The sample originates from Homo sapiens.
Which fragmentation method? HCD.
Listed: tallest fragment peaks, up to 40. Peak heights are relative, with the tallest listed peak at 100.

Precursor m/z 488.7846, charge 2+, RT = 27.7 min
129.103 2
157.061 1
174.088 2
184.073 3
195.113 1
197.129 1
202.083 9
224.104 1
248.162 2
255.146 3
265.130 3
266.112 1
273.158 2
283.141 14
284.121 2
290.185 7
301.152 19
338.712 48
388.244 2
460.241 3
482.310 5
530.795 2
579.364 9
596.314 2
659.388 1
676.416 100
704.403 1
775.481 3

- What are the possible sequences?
  NSVPPPLPR (confidence 99%)

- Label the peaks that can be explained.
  {"a2+": 174.088, "b2-H2O+": 184.073, "internal-PP": 195.113, "internal-VP": 197.129, "b2+": 202.083, "y2-NH3+": 255.146, "a3+": 273.158, "b3-H2O+": 283.141, "b3-NH3+": 284.121, "y5++": 290.185, "b3+": 301.152, "y6++": 338.712, "y7++": 388.244, "y4+": 482.310, "y5+": 579.364, "y6-NH3+": 659.388, "y6+": 676.416, "y7+": 775.481}

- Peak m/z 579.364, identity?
  The annotation at m/z 579.364 is y5+, which stands for the last 5 residues (PPLPR), charge 1+.

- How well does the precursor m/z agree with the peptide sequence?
  theoretical_mz=488.7824; error=+4.6 ppm.

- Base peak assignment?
  Ion y6+ is the peak at m/z 676.416: the last 6 residues (PPPLPR), charge 1+.